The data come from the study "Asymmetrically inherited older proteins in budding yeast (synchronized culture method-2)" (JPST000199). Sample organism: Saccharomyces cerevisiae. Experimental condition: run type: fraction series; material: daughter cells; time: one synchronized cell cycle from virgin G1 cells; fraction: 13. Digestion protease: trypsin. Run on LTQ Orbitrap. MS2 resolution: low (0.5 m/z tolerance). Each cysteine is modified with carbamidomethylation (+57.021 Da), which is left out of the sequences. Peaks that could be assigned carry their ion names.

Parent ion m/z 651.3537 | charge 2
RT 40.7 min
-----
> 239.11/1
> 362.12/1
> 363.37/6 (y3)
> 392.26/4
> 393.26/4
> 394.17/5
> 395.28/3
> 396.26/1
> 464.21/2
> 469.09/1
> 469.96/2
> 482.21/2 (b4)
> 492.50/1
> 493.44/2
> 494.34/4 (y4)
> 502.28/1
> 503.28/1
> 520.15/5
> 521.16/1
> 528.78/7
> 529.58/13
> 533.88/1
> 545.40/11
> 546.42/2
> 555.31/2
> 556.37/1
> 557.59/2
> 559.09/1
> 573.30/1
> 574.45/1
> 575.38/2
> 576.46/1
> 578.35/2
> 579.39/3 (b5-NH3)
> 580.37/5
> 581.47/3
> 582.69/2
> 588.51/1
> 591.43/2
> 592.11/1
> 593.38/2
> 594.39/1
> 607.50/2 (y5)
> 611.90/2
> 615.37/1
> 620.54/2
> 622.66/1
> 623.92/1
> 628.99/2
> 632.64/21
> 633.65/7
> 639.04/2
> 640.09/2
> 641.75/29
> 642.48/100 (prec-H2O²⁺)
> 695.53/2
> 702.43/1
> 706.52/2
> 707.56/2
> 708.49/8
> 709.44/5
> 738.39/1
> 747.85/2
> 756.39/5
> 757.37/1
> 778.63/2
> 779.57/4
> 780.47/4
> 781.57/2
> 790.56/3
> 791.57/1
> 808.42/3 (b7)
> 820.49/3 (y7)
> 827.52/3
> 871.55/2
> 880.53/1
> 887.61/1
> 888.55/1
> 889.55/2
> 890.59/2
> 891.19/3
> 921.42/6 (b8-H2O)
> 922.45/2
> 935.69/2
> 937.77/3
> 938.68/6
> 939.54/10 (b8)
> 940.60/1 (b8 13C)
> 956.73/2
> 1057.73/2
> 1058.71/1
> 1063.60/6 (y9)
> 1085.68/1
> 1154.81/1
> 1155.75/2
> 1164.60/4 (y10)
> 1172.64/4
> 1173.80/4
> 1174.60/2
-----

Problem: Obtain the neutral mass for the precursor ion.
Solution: Computed: 1300.693 Da. Method: (m/z − 1.00728) × 2.

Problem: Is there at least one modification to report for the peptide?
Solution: Yes: a heavy SILAC label on K11.

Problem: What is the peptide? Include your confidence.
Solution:
- HTQDNVIMPLK[Label:13C(6)]	0.99

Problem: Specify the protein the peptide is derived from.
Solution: Riboflavin synthase (RIB5, P38145), residues 174 to 184.

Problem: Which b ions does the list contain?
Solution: b4, b7 and b8.

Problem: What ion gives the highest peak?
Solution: What appears at m/z 642.48 is prec-H2O²⁺, namely the whole peptide after loss of water.